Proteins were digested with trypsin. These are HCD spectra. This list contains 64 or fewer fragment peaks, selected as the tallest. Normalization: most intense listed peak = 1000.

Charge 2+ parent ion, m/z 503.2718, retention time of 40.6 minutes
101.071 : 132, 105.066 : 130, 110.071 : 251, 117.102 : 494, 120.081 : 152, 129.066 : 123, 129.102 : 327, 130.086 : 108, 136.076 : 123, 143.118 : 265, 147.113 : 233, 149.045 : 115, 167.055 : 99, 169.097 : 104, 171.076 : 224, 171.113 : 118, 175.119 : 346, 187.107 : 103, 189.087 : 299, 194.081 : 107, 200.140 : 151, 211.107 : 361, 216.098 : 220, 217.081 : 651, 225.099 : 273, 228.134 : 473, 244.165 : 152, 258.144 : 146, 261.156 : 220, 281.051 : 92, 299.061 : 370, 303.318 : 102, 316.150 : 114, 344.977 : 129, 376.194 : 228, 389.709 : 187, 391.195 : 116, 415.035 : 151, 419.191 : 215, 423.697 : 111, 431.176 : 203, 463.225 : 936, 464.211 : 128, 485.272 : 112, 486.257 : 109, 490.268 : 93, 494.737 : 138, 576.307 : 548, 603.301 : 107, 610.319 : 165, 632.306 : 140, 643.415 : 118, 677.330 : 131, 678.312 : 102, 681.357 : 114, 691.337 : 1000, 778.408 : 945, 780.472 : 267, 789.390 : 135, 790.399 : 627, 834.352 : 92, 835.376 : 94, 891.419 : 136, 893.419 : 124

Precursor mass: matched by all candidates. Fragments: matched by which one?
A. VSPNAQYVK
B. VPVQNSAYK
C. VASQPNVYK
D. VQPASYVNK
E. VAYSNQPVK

D
Totals of matched b and y ions: 2 for A, 1 for B, 3 for C, 7 for D and 2 for E.

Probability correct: 99%
Peak assignments: 101.07 -> Imm-Q, 129.10 -> y1-H2O, 130.09 -> y1-NH3, 136.08 -> Imm-Y, 147.11 -> y1, 200.14 -> a2, 211.11 -> b2-NH3, 228.13 -> b2, 261.16 -> y2, 389.71 -> y7 2+, 419.19 -> internal-PASY, 464.21 -> internal-SYVN, 610.32 -> y5, 632.31 -> internal-PASYVN, 681.36 -> y6, 778.41 -> y7